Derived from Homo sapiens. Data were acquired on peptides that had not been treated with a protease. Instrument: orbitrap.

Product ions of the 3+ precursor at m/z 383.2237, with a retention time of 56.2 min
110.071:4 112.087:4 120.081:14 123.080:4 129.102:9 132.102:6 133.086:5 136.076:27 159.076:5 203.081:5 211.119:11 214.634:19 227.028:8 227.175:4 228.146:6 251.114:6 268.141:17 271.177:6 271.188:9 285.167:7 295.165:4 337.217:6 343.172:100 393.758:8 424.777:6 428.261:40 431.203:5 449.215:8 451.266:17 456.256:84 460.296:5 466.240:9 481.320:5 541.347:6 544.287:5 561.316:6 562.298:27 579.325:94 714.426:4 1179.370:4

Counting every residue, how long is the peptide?
It contains 9 residues.

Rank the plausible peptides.
ARDLIQRYL
Confidence in the match: 99%

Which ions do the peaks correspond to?
- 132.102: y1
- 295.165: y2
- 451.266: y3
- 579.325: y4
- 228.146: b2
- 343.172: b3
- 456.256: b4
- 561.316: y4-H2O
- 562.298: y4-NH3
- 211.119: b2-NH3
- 428.261: a4
- 227.175: LI internal
- 285.167: QR internal
- 112.087: imm. R-NH3
- 136.076: imm. Y

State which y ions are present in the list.
y1, y2, y3 and y4.

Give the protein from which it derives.
Pre-mRNA-processing-splicing factor 8 (PRPF8, Q6P2Q9), residues 1106 to 1114.

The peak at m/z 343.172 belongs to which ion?
You are looking at b3 at m/z 343.172, which corresponds to the first 3 residues (ARD), charge 1+.

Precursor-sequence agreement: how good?
We calculate m/z 383.2243, so the error is -1.5 ppm.